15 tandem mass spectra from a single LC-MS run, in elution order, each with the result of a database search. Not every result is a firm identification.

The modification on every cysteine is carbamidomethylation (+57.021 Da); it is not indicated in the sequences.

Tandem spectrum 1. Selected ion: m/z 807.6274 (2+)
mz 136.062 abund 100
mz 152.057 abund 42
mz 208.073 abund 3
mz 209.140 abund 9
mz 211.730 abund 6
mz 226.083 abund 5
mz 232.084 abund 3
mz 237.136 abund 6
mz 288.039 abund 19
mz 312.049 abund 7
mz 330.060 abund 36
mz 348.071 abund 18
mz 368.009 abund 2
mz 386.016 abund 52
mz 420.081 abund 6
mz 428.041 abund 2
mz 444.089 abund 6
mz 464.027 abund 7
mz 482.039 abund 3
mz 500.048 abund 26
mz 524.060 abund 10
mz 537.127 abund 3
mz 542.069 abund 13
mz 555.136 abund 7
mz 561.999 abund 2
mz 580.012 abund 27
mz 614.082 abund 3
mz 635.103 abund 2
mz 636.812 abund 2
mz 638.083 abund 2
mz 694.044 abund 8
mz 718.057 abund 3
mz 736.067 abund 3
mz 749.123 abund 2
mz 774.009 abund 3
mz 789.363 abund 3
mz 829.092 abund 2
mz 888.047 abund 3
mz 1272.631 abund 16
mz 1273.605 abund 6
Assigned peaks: nothing assigned
Match: none found

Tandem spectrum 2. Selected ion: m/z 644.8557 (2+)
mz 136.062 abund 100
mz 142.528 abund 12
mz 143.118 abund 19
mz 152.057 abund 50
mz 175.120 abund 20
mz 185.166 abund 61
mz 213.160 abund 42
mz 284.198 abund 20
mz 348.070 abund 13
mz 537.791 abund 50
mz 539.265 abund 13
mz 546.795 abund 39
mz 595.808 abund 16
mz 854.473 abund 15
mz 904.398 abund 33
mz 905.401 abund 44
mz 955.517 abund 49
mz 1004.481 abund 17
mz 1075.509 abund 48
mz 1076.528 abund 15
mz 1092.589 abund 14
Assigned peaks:
y1: 175.120
y8: 854.473
y9: 955.517
y10: 1092.589
y10^2+: 546.795
y10-18^2+: 537.791
Match: VPHTGEVSPLPR
Estimated confidence: 90%
Alternative assignments: none in contention
Modified residues: none
Matched intensity: 27%
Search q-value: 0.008
Protein's organism: Brucella abortus

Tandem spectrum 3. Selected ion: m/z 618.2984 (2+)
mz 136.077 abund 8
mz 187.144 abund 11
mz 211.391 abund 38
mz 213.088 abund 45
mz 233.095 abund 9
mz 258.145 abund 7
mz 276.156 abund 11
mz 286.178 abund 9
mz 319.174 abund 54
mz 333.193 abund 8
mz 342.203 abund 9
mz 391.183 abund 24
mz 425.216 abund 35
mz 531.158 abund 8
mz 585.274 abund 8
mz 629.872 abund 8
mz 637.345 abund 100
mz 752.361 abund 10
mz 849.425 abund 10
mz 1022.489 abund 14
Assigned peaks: nothing assigned
Match: no confident match

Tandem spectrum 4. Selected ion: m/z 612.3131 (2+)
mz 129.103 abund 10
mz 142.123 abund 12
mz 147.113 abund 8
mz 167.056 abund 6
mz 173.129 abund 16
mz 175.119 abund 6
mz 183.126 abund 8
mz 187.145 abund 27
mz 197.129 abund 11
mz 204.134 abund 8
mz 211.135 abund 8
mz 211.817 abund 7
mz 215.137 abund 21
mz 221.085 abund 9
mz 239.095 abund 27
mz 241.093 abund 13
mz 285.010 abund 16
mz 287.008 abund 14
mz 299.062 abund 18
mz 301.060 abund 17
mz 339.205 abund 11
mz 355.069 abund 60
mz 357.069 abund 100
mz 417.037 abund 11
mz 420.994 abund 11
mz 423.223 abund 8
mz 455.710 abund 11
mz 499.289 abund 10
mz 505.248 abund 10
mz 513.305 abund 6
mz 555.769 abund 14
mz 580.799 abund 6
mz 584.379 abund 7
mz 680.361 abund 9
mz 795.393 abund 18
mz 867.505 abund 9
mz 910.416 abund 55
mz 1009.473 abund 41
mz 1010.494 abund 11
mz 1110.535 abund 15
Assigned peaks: nothing assigned
Match: not identified

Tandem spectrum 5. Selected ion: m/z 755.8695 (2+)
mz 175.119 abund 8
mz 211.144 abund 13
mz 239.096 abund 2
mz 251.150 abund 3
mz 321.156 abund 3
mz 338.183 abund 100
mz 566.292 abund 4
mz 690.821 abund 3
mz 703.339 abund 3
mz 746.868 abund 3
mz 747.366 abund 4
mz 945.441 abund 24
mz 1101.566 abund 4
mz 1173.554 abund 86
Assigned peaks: nothing assigned
Match: none found

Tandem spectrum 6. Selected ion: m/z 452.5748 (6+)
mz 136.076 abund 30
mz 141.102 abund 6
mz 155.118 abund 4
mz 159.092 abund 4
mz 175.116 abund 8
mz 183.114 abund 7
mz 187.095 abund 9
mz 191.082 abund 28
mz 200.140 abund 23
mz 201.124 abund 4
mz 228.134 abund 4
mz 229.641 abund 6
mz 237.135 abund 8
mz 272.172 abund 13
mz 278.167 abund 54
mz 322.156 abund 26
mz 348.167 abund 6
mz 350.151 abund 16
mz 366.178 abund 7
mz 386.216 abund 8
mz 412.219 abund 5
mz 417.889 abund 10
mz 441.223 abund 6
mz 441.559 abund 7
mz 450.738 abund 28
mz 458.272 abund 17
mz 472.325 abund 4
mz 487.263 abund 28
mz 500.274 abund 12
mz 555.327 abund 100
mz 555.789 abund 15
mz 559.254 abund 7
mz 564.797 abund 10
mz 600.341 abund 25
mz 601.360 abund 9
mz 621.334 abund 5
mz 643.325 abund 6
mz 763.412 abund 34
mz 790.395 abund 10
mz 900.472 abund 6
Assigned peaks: nothing assigned
Match: unknown

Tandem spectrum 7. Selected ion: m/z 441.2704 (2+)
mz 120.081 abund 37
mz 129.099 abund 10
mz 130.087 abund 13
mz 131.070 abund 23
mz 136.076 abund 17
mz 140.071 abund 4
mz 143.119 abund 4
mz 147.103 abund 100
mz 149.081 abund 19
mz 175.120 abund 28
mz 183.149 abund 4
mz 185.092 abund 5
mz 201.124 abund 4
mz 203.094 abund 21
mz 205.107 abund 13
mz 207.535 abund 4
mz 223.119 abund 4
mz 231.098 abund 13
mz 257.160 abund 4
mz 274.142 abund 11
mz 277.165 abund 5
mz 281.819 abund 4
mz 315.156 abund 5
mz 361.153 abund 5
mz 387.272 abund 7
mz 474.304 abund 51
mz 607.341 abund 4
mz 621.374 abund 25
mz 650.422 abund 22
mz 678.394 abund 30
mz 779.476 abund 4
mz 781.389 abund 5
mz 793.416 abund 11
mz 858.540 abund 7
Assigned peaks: nothing assigned
Match: no peptide assigned

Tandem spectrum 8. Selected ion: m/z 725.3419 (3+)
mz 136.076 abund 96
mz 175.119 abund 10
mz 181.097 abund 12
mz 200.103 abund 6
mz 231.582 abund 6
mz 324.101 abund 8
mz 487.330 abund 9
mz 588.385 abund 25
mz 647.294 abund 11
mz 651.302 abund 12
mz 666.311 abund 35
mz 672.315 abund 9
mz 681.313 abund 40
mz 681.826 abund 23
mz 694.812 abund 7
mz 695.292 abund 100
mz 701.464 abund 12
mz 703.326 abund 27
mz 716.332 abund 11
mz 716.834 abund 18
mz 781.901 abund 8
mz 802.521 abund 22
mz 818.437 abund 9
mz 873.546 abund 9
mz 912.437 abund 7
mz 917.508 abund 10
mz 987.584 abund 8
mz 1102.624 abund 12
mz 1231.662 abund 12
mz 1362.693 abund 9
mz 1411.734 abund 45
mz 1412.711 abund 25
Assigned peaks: nothing assigned
Match: unassigned

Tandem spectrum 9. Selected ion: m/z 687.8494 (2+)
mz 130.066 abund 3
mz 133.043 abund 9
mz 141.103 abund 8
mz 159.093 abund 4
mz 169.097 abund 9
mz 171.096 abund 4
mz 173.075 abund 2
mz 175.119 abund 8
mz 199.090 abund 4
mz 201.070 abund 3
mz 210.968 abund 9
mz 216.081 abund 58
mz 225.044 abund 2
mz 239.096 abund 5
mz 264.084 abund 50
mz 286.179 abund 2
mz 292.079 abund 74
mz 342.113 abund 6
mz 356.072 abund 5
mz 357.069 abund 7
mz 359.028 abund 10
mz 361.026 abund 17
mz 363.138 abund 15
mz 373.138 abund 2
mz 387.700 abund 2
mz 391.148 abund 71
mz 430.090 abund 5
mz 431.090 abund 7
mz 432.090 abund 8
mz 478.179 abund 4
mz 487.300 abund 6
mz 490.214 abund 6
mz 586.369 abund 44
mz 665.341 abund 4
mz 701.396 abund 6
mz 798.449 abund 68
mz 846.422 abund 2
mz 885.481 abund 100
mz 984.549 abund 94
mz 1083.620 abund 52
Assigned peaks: nothing assigned
Match: no peptide assigned

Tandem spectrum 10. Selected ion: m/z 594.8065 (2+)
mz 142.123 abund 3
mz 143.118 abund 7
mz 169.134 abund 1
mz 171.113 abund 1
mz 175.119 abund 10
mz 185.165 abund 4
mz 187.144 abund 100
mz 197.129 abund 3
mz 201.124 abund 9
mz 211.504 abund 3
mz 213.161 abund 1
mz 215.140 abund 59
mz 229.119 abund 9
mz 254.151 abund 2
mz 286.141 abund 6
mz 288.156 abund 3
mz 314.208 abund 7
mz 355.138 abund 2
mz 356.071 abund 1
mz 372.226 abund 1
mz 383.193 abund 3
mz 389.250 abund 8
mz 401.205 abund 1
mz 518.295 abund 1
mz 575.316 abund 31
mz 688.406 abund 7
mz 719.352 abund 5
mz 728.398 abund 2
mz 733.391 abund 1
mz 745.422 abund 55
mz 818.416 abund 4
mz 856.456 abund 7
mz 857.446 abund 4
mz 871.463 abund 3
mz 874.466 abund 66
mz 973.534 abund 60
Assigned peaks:
y1: 175.119
y6: 719.352
y7: 818.416
y7-17^2+: 401.205
Match: AGLEVGPFNER
Estimated confidence: 45%
Alternative assignments: another sequence or form [55%]
Probably co-isolated: TLVEGIGETIR, 2+, precursor 594.34. Ions: b2 215.140, b3 314.208, y3 389.250, y4 518.295, y5 575.316, y7 745.422, y8 874.466, y9 973.534

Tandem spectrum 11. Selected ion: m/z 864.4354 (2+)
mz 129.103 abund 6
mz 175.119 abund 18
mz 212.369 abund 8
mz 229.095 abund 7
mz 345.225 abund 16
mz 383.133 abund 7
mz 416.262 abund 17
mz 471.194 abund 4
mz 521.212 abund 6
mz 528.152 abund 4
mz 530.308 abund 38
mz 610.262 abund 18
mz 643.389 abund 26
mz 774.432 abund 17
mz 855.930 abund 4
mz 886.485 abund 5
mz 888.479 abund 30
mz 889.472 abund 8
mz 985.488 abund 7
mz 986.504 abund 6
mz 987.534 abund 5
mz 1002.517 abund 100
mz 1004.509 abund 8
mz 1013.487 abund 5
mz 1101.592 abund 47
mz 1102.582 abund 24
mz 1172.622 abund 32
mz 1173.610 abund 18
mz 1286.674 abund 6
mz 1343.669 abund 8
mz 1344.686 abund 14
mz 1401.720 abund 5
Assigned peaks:
y1: 175.119
y3: 345.225
y4: 416.262
y9: 985.488
precursor-17^2+: 855.930
Match: VVNPGEFFGFAM(ox)ALGR
Estimated confidence: 60%
Alternative assignments: another sequence or form [40%]

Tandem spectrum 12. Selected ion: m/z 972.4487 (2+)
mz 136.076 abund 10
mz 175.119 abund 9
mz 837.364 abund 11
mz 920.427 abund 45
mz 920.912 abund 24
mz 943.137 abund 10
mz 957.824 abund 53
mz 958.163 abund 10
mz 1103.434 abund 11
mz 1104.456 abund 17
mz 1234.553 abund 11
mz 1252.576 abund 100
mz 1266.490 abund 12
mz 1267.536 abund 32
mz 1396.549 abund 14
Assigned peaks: nothing assigned
Match: no reliable match

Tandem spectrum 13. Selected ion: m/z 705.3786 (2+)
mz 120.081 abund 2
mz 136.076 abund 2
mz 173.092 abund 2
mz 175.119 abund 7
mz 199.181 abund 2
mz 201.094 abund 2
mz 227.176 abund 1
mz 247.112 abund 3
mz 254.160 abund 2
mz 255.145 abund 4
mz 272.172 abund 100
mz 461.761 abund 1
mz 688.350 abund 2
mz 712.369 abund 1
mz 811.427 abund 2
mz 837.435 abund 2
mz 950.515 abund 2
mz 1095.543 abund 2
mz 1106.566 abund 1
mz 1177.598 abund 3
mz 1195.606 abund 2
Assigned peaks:
b2: 227.176
b7: 837.435
b8: 950.515
b11: 1195.606
b10-18: 1106.566
b11-18: 1177.598
a2: 199.181
Match: LIEMVHNISSAVP
Estimated confidence: 85%
Alternative assignments: another sequence or form [15%]
Modified residues: none
Matched intensity: 9%

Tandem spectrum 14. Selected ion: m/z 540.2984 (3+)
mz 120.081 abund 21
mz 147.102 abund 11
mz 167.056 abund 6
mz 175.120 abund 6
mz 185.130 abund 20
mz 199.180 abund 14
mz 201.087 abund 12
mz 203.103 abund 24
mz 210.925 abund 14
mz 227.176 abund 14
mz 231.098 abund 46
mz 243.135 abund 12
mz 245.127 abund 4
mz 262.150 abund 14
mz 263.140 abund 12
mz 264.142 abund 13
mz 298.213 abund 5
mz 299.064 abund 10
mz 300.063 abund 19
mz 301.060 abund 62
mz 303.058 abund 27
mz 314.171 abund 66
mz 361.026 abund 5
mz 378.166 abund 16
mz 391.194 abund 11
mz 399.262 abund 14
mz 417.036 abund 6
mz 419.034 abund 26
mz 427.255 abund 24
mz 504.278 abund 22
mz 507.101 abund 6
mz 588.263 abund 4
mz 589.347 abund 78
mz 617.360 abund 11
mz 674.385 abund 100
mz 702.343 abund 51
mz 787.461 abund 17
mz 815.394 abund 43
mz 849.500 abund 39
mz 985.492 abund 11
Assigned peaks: nothing assigned
Match: unassigned

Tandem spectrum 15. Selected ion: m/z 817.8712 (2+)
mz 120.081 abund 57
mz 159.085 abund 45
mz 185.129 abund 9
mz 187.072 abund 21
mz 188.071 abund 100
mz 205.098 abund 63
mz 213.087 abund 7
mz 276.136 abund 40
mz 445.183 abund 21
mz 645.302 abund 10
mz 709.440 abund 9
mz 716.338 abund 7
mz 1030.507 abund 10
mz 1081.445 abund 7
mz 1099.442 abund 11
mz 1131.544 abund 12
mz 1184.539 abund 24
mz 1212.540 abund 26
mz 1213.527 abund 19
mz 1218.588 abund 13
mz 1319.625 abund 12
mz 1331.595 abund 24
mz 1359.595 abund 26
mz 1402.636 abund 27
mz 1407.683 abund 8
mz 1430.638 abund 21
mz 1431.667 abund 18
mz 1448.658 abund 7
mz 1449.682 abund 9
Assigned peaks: nothing assigned
Match: unidentified

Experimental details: Origin (species): Brucella abortus. Cells were washed, sonicated in lysis buffer, then proteins were reduced, alkylated and trypsin-digested in solution. Nano-LC C18, 195 min gradient, Q Exactive HF, data-dependent top-15 HCD, label-free quantification with Proteome Discoverer/SEQUEST. Proteolysis was carried out with trypsin.